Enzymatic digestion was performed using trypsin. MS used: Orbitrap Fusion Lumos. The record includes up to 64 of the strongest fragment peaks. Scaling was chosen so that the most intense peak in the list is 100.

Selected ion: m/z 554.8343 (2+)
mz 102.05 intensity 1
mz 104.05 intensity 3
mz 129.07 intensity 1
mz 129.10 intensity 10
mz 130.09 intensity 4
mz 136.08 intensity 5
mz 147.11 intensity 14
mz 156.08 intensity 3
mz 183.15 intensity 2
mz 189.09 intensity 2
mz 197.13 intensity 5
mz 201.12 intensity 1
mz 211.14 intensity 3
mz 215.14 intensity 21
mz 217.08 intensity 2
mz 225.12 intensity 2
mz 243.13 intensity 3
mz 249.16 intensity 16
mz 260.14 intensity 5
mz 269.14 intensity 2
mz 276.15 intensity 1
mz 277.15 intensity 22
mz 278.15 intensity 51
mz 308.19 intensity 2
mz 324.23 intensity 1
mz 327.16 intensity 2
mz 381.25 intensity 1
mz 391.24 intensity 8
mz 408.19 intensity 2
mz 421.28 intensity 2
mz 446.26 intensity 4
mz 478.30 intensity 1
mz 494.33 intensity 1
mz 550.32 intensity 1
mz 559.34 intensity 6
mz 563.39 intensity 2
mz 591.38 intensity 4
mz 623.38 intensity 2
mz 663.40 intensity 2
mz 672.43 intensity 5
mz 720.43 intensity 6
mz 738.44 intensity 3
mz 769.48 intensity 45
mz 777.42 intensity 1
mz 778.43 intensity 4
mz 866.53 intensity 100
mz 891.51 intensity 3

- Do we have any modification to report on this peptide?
  No modification to report.

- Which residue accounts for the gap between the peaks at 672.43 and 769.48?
  The peaks are 97.05 apart, matching proline (P) with residue mass 97.05.

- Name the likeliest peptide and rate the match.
  #1 EIPPLLGLEK (prob. 0.99)

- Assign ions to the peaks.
  * 147.11 = y1
* 276.15 = y2
* 446.26 = y4
* 559.34 = y5
* 672.43 = y6
* 769.48 = y7
* 866.53 = y8
* 243.13 = b2
* 550.32 = b5
* 663.40 = b6
* 720.43 = b7
* 129.10 = y1-H2O
* 130.09 = y1-NH3
* 225.12 = b2-H2O
* 102.05 = a1
* 215.14 = a2
* 183.15 = int(IP-CO)
* 211.14 = int(IP)
* 308.19 = int(IPP)
* 324.23 = int(PLL)
* 381.25 = int(PLLG)
* 421.28 = int(IPPL)
* 478.30 = int(PPLLG)
* 494.33 = int(PLLGL)
* 591.38 = int(PPLLGL)
* 623.38 = int(PLLGLE)

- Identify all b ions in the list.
  b2, b5, b6 and b7.

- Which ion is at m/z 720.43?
  The annotation at m/z 720.43 is b7, which stands for the first 7 residues (EIPPLLG), charge 1+.